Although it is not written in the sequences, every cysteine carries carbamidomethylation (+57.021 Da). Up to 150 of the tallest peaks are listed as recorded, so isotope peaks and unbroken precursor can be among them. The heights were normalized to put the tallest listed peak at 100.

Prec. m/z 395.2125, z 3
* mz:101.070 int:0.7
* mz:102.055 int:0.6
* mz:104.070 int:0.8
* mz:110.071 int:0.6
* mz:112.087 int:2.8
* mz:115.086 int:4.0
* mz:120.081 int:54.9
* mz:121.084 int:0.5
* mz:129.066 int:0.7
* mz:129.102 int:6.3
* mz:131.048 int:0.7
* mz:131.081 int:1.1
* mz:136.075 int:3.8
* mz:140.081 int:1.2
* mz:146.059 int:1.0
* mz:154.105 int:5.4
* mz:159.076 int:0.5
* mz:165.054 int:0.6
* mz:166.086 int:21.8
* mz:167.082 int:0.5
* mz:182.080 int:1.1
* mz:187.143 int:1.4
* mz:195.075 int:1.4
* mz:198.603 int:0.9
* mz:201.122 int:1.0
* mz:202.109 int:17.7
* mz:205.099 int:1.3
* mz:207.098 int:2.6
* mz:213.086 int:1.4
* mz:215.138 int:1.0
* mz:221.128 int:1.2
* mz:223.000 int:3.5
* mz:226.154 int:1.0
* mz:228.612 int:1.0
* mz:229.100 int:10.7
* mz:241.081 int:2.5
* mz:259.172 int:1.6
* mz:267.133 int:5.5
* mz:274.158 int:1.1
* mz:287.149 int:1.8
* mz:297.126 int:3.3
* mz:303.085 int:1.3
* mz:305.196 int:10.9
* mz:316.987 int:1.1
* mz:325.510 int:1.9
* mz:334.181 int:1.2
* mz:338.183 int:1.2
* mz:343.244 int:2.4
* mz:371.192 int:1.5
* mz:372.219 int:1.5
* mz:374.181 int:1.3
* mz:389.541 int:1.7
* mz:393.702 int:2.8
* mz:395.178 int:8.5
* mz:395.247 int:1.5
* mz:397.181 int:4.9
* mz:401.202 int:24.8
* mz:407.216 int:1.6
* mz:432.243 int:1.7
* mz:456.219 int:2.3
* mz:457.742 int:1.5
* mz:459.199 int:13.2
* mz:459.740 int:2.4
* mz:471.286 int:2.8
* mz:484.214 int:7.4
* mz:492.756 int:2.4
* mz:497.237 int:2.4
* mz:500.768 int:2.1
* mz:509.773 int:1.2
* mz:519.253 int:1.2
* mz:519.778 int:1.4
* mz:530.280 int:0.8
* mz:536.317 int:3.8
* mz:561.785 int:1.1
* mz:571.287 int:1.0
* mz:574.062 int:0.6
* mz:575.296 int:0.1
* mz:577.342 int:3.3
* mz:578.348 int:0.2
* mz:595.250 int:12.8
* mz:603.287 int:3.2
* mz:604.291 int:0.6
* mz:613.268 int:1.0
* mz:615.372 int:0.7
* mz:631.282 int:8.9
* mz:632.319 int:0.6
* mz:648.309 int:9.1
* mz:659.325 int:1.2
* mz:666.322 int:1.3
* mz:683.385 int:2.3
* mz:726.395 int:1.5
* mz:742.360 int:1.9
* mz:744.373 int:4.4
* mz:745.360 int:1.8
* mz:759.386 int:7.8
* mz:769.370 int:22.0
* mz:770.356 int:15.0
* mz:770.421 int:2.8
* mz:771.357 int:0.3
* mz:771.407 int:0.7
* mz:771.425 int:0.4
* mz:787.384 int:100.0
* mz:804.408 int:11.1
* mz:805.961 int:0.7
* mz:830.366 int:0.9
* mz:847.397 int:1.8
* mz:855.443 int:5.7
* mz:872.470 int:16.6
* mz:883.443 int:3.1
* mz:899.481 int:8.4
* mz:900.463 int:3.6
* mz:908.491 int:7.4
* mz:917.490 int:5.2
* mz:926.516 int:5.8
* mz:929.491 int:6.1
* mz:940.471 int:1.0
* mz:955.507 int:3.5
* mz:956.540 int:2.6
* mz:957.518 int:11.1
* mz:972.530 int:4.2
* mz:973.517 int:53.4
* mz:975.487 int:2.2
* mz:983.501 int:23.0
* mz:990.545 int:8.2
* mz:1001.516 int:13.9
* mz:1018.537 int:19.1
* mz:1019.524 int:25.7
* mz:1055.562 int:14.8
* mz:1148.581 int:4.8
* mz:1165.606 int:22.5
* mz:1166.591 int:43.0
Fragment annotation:
m/z 101.070: a1
m/z 102.055: E immonium
m/z 112.087: R-NH3 immonium
m/z 120.081: F immonium
m/z 121.084: F immonium isotope
m/z 166.086: y1
m/z 198.603: b3-H2O²⁺
m/z 241.081: b2-NH3
m/z 267.133: y2
m/z 397.181: b3-NH3
m/z 484.214: b4-NH3
m/z 500.768: b8-H2O²⁺
m/z 509.773: b8²⁺
m/z 536.317: y4
m/z 631.282: b5-NH3
m/z 648.309: b5
m/z 683.385: y5
m/z 770.421: y6
m/z 771.425: y6 isotope
m/z 787.384: b6-NH3
m/z 804.408: b6
m/z 899.481: b7-H2O
m/z 900.463: b7-NH3
m/z 917.490: b7
m/z 926.516: y7
m/z 990.545: a8
m/z 1001.516: b8-NH3
m/z 1018.537: b8
m/z 1055.562: y8
Shortlist: {"QERSFRITF": 0.99}
Molecular formula: C53H82N16O15
Calculated monoisotopic mass: 1182.6146 Da
Precursor mass error: +0.9 ppm
Intensity explained: 39%
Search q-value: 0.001
Source protein: Nuclear pore glycoprotein p62 (NUP62, P37198)
Position in protein: 513-521
Measured neutral mass: 1182.616 Da

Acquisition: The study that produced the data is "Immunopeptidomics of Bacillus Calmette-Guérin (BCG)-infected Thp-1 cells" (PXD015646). The study looks for mycobacterial peptides presented by HLA molecules on THP-1 macrophages infected with BCG, to find new tuberculosis vaccine antigens. HLA class I (W6/32) peptides were eluted from infected cells under several conditions (live or heat-killed BCG, with or without IFN-gamma plus anti-IL10, harvested at 1 or 7 days). Each sample was split into two HPLC fraction pools. The sample: organism: Homo sapiens infected with Mycobacterium bovis BCG; strain: THP-1; material: macrophage-like cells (PMA-differentiated); treatment: infection with BCG-GFP; extract: HLA class I-bound peptides (W6/32 immunoprecipitation); fraction: pooled even HPLC fractions. Enzyme: none (no digestion step). Instrument for these spectra: Orbitrap Fusion Lumos.